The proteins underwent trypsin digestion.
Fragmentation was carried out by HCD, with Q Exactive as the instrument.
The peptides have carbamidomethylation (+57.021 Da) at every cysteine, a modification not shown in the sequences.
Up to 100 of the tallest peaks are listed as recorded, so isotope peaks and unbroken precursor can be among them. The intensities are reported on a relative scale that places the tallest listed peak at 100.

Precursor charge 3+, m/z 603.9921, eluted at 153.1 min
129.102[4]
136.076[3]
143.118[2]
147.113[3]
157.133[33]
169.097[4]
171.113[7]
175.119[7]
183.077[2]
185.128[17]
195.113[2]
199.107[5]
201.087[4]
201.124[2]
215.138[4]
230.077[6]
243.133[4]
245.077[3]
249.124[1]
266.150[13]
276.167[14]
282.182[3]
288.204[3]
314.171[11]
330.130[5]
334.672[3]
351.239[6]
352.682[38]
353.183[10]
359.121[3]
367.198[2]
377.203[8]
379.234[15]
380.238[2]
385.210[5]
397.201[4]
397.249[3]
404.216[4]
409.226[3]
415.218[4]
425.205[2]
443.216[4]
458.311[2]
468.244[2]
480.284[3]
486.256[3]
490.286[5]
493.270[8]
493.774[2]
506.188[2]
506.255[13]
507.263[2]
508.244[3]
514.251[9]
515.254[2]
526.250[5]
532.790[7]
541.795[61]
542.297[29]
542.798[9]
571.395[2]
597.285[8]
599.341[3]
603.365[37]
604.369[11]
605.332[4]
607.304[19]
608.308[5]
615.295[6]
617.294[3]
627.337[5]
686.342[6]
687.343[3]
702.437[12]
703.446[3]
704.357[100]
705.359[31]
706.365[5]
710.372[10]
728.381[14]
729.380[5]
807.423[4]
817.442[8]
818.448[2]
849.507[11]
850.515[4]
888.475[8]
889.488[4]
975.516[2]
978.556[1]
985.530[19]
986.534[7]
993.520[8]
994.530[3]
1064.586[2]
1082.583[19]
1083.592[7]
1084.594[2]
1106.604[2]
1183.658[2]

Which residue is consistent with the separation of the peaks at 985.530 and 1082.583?
The gap comes to 97.053. The residue that fits is proline (P), residue mass 97.053.

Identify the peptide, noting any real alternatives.
AIEAELTPPALPTTETR (0.99)

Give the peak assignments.
* 175.119 = y1
* 276.167 = y2
* 506.255 = y4
* 607.304 = y5
* 704.357 = y6
* 352.682 = y6++
* 817.442 = y7
* 409.226 = y7++
* 888.475 = y8
* 985.530 = y9
* 493.270 = y9++
* 1082.583 = y10
* 541.795 = y10++
* 185.128 = b2
* 314.171 = b3
* 385.210 = b4
* 514.251 = b5
* 627.337 = b6
* 728.381 = b7
* 993.520 = b10
* 1106.604 = b11
* 686.342 = y6-H2O
* 532.790 = y10-H2O++
* 367.198 = b4-H2O
* 710.372 = b7-H2O
* 807.423 = b8-H2O
* 975.516 = b10-H2O
* 157.133 = a2
* 486.256 = a5
* 599.341 = a6
* 169.097 = PA internal
* 171.113 = TP-CO internal
* 183.077 = EA-H2O internal
* 195.113 = PP internal
* 199.107 = TP internal
* 201.087 = EA internal
* 215.138 = LT internal
* 243.133 = IE internal
* 266.150 = PPA internal
* 282.182 = PAL internal
* 330.130 = EAE internal
* 379.234 = PPAL internal
* 415.218 = AELT internal
* 443.216 = IEAE internal
* 480.284 = PALPT internal
* 353.183 = y6++ M+1
* 380.238 = PPAL internal M+1
* 493.774 = y9++ M+1
* 507.263 = y4 M+1
* 515.254 = b5 M+1
* 542.297 = y10++ M+1
* 542.798 = y10++ M+2
* 608.308 = y5 M+1
* 687.343 = y6-H2O M+1
* 705.359 = y6 M+1
* 706.365 = y6 M+2
* 729.380 = b7 M+1
* 818.448 = y7 M+1
* 986.534 = y9 M+1
* 994.530 = b10 M+1
* 1083.592 = y10 M+1
* 1084.594 = y10 M+2

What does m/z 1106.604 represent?
The peak at m/z 1106.604 belongs to b11, i.e. the first 11 residues (AIEAELTPPAL), charge 1+.

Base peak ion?
You are looking at y6 at m/z 704.357, which corresponds to the last 6 residues (PTTETR), charge 1+.

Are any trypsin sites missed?
Missed sites: 0.